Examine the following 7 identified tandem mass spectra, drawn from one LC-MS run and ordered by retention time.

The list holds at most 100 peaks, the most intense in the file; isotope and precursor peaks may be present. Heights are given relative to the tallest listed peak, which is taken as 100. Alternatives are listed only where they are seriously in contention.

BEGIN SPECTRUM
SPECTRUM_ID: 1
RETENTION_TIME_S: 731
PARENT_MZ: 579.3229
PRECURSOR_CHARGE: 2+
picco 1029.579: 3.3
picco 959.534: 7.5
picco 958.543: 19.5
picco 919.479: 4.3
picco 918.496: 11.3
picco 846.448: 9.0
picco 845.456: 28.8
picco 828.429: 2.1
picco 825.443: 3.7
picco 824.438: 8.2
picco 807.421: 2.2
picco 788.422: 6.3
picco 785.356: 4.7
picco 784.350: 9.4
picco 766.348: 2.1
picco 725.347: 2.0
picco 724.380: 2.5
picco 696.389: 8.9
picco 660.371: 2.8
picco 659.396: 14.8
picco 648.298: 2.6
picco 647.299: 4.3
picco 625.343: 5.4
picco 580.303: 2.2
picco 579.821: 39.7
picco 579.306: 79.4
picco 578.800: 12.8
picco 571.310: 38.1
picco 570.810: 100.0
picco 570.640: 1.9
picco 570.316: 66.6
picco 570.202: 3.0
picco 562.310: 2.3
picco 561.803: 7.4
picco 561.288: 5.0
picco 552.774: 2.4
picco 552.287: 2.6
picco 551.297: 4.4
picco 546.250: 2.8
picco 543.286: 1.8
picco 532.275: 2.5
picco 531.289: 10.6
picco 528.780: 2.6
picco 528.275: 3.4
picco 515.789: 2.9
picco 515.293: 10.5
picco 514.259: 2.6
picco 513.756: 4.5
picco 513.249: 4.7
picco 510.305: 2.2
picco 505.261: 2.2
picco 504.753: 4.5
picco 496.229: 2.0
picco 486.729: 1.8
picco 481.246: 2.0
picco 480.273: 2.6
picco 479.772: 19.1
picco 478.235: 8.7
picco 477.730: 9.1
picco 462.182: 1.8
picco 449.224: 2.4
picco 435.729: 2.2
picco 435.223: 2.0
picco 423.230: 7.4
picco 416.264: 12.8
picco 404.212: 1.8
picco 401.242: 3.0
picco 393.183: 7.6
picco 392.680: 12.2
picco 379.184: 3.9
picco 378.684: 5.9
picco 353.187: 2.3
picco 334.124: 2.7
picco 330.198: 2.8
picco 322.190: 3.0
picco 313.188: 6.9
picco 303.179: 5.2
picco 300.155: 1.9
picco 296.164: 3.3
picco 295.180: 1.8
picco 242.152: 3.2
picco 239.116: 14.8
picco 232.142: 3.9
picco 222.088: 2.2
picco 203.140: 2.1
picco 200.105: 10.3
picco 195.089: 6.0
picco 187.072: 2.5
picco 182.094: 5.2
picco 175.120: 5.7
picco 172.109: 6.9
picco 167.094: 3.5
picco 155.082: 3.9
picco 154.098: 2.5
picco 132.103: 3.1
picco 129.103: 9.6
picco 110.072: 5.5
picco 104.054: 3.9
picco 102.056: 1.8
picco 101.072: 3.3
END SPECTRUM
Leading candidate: QALGEKDLAGR
Chance of being right: 0.99
Fragment assignments:
  175.120 y1
  232.142 y2
  303.179 y3
  416.264 y4
  531.289 y5
  659.396 y6
  330.198 y6++
  788.422 y7
  845.456 y8
  423.230 y8++
  958.543 y9
  479.772 y9++
  1029.579 y10
  515.293 y10++
  200.105 b2
  313.188 b3
  828.429 y8-NH3
  182.094 b2-H2O
  295.180 b3-H2O
  296.164 b3-NH3
  353.187 b4-NH3
  481.246 b5-H2O
  725.347 b7-NH3
  101.072 a1
  172.109 a2
  570.316 p-H2O++
  570.810 p-NH3++
  187.072 internal GE
  242.152 internal ALG
  300.155 internal LGE
  102.056 imm. E
  480.273 y9++ M+1
  571.310 p-NH3++ M+1

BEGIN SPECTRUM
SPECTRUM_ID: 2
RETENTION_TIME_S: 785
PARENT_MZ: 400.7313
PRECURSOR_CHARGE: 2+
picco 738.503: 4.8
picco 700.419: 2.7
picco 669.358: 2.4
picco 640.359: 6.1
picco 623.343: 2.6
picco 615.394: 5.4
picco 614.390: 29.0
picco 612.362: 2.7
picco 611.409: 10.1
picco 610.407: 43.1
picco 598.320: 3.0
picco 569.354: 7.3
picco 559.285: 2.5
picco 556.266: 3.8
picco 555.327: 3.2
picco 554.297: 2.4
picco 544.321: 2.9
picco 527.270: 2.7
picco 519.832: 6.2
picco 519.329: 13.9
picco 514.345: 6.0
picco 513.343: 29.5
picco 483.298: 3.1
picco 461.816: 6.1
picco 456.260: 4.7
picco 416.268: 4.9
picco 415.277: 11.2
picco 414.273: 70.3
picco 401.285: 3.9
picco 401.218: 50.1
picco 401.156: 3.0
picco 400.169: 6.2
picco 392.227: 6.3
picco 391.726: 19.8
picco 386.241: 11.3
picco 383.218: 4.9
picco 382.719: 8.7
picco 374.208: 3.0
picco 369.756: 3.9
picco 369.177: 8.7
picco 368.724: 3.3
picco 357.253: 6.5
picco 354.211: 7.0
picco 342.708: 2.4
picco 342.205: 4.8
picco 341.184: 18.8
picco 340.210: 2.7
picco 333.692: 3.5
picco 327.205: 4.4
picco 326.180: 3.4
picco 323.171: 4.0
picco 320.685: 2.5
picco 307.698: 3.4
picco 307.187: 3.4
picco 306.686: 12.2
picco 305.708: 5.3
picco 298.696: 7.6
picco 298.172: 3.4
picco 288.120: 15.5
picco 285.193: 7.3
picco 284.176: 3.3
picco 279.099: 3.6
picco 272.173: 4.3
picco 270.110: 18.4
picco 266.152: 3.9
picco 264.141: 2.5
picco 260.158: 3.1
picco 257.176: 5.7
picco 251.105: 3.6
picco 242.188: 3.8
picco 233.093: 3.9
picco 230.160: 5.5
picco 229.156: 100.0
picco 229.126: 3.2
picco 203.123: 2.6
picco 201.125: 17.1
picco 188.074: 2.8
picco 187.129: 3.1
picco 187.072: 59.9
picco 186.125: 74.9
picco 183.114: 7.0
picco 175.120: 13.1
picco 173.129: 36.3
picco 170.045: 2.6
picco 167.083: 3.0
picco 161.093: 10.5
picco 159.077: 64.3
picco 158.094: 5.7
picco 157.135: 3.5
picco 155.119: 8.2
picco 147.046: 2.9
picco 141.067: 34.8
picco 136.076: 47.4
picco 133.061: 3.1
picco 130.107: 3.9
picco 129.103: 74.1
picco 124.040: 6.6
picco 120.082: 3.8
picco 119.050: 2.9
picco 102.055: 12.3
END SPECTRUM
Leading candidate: GETVGKPL
Chance of being right: 0.99
Fragment assignments:
  229.156 y2
  357.253 y3
  414.273 y4
  513.343 y5
  257.176 y5++
  614.390 y6
  307.698 y6++
  187.072 b2
  288.120 b3
  669.358 b7
  298.696 y6-H2O++
  270.110 b3-H2O
  369.177 b4-H2O
  554.297 b6-H2O
  326.180 b7-H2O++
  159.077 a2
  391.726 p-H2O++
  173.129 internal TV-CO
  183.114 internal TV-H2O
  186.125 internal GK
  201.125 internal TV
  285.193 internal VGK
  386.241 internal TVGK
  102.055 imm. E
  187.129 internal GK M+1
  188.074 b2 M+1
  230.160 y2 M+1
  392.227 p-H2O++ M+1
  415.277 y4 M+1
  514.345 y5 M+1
  615.394 y6 M+1

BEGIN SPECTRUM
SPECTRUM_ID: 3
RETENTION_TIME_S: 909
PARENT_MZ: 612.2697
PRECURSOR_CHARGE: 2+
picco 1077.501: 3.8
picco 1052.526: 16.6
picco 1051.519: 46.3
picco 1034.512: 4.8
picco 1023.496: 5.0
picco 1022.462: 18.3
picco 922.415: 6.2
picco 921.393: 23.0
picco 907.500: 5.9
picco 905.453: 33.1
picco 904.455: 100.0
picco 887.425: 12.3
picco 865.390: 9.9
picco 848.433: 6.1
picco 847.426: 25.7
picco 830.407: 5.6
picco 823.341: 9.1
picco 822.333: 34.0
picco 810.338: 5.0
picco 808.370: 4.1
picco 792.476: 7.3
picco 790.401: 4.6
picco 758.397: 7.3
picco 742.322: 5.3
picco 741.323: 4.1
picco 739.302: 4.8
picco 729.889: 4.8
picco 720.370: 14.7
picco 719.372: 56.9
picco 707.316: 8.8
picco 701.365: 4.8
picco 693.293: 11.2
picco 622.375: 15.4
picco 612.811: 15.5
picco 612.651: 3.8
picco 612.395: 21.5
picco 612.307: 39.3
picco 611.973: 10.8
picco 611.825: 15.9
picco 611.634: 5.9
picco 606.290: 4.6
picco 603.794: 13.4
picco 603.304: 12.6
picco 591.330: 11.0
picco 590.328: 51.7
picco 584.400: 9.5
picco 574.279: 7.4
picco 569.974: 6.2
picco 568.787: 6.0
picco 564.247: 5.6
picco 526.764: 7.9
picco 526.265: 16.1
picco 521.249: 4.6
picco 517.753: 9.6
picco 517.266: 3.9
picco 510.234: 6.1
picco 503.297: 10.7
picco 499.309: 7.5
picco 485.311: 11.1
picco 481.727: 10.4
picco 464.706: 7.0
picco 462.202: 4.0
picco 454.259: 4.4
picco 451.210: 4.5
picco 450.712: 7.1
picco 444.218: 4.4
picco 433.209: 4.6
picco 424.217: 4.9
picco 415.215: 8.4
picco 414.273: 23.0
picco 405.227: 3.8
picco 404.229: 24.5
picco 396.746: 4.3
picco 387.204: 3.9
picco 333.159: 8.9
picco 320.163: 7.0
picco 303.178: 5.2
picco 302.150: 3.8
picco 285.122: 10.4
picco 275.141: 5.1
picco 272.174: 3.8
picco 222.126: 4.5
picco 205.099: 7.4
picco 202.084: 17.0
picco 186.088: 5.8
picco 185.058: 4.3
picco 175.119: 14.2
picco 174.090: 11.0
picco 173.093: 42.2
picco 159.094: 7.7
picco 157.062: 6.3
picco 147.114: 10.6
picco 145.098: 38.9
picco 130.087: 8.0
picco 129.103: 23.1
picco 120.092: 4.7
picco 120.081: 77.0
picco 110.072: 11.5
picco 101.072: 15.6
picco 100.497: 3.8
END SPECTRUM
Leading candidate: NSTVEEMEER
Chance of being right: 0.90
Fragment assignments:
  175.119 y1
  433.209 y3
  564.247 y4
  693.293 y5
  822.333 y6
  921.393 y7
  1022.462 y8
  202.084 b2
  185.058 b2-NH3
  285.122 b3-H2O
  174.090 a2
  275.141 a3
  823.341 y6 M+1

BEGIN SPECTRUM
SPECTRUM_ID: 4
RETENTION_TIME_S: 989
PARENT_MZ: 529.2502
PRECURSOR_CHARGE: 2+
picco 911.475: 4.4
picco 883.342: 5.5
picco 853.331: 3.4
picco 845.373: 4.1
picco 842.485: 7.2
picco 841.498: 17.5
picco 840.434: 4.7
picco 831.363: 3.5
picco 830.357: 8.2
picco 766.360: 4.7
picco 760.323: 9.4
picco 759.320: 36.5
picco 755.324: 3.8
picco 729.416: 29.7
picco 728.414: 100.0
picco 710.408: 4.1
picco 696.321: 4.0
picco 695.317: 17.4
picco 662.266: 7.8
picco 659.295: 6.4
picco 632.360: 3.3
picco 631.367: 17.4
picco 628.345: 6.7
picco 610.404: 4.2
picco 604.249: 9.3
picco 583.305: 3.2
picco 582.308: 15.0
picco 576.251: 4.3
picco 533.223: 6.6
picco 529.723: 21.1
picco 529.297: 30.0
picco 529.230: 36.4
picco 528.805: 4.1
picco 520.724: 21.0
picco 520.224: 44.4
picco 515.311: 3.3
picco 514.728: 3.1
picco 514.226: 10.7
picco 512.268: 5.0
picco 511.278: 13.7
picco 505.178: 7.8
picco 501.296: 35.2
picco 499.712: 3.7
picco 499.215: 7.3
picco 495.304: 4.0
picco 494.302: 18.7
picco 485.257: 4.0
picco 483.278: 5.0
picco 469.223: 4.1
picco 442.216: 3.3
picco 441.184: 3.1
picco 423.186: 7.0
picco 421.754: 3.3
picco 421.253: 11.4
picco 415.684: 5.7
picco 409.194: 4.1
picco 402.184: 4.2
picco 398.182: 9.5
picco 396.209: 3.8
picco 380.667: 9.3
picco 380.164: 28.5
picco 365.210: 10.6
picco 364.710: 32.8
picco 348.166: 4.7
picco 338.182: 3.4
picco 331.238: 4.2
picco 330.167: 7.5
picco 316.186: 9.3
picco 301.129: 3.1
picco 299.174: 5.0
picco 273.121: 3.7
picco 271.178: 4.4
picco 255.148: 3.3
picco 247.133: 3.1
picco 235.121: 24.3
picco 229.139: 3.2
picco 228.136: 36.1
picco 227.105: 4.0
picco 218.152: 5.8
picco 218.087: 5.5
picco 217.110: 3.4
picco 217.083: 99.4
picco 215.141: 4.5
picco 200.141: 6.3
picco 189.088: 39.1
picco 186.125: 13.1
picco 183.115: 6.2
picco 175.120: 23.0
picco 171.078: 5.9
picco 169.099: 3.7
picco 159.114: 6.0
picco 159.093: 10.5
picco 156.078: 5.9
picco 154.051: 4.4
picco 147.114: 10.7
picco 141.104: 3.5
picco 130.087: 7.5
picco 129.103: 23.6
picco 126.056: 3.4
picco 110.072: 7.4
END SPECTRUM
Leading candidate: AGVAPEMM(ox)VH
Chance of being right: 0.85
Fragment assignments:
  156.078 y1
  255.148 y2
  402.184 y3
  533.223 y4
  662.266 y5
  759.320 y6
  380.164 y6++
  830.357 y7
  415.684 y7++
  228.136 b3
  299.174 b4
  338.182 y3-CH4SO
  469.223 y4-CH4SO
  348.166 y6-CH4SO++
  766.360 y7-CH4SO
  200.141 a3
  271.178 a4
  110.072 imm. H
  229.139 b3 M+1
  380.667 y6++ M+1
  760.323 y6 M+1
  831.363 y7 M+1

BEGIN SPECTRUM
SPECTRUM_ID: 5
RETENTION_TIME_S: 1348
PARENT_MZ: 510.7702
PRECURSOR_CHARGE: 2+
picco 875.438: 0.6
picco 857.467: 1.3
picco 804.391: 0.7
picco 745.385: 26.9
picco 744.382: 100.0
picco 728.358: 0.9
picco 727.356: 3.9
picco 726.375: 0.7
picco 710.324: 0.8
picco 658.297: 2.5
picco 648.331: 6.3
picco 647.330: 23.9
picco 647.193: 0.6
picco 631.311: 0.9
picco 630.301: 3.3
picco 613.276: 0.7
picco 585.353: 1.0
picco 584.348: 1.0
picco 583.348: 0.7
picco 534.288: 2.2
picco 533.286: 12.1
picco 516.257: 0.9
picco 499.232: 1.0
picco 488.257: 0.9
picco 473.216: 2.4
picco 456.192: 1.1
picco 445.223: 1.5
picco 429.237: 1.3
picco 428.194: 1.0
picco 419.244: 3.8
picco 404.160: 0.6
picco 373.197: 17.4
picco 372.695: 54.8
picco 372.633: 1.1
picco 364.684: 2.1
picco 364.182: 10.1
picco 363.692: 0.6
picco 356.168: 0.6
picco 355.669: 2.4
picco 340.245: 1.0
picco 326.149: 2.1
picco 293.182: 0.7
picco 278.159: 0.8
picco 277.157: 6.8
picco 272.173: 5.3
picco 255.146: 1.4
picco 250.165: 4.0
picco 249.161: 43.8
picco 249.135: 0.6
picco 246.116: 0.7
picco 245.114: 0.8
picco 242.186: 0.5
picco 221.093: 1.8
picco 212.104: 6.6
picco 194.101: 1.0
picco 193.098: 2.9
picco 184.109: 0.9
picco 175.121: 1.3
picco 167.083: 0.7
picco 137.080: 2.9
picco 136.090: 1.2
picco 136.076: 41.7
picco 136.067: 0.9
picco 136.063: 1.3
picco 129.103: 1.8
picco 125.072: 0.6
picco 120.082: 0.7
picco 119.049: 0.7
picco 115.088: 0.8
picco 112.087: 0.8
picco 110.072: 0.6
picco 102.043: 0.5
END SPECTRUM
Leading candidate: YLPNNFPR
Chance of being right: 0.99
Fragment assignments:
  175.121 y1
  272.173 y2
  419.244 y3
  533.286 y4
  647.330 y5
  744.382 y6
  372.695 y6++
  857.467 y7
  429.237 y7++
  277.157 b2
  488.257 b4
  255.146 y2-NH3
  516.257 y4-NH3
  630.301 y5-NH3
  727.356 y6-NH3
  364.182 y6-NH3++
  249.161 a2
  184.109 internal PN-CO
  212.104 internal PN
  326.149 internal PNN
  473.216 internal PNNF
  112.087 imm. R-NH3
  120.082 imm. F
  136.076 imm. Y
  137.080 imm. Y M+1
  250.165 a2 M+1
  278.159 b2 M+1
  364.684 y6-NH3++ M+1
  373.197 y6++ M+1
  534.288 y4 M+1
  648.331 y5 M+1
  728.358 y6-NH3 M+1
  745.385 y6 M+1

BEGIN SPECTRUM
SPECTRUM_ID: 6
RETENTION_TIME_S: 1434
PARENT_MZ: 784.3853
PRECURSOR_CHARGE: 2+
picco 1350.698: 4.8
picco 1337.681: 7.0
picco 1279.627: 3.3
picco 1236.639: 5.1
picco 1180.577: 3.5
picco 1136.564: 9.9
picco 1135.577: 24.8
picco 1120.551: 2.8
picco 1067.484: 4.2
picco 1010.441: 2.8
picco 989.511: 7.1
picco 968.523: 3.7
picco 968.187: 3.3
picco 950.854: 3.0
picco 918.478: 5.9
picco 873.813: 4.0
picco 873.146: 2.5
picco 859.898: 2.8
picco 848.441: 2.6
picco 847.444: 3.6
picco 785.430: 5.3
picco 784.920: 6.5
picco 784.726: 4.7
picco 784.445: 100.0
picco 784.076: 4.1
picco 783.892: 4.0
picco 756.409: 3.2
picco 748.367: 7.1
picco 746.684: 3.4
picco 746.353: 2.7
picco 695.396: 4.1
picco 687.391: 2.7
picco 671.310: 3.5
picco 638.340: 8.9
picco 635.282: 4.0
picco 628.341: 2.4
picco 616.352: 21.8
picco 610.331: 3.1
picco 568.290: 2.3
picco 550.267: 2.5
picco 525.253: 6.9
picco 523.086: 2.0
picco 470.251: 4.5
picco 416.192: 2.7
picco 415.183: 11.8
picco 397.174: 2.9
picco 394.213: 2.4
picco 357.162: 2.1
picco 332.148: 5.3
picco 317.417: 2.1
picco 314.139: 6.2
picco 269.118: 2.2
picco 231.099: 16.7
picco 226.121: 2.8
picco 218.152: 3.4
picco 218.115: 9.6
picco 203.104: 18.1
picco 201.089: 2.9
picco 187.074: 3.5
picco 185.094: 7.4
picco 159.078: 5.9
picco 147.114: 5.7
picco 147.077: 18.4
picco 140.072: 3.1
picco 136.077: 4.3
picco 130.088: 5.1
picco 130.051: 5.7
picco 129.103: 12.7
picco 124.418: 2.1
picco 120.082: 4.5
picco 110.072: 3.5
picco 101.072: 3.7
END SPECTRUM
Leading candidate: TETTPDDIHGIVAAQ
Chance of being right: 0.99
Fragment assignments:
  147.077 y1
  218.115 y2
  695.396 y7
  1135.577 y11
  568.290 y11++
  1236.639 y12
  1337.681 y13
  231.099 b2
  332.148 b3
  1010.441 b9
  1067.484 b10
  1180.577 b11
  1279.627 b12
  130.051 y1-NH3
  201.089 y2-NH3
  314.139 b3-H2O
  415.183 b4-H2O
  203.104 a2
  635.282 internal PDDIHG
  101.072 imm. Q
  110.072 imm. H

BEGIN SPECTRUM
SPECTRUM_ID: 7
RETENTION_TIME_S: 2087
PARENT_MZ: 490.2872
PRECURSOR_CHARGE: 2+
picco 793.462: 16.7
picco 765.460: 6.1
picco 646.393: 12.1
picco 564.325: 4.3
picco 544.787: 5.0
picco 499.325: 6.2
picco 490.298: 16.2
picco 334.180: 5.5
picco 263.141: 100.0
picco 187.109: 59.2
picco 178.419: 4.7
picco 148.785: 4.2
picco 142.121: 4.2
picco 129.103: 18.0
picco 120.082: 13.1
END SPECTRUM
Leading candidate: KTGLVFFPA
Chance of being right: 0.85
Fragment assignments:
  187.109 y2
  334.180 y3
  499.325 b5
  646.393 b6
  793.462 b7
  120.082 imm. F

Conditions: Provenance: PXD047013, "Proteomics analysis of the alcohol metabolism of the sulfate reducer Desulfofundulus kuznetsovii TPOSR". Organism of origin: Desulfofundulus sp. TPOSR. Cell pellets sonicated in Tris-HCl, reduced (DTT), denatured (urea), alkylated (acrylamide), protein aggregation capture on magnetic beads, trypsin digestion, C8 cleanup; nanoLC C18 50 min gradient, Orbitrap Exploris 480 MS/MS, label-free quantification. Enzyme used for proteolysis: trypsin. Spectra from Orbitrap Exploris 480, fragmentation method HCD.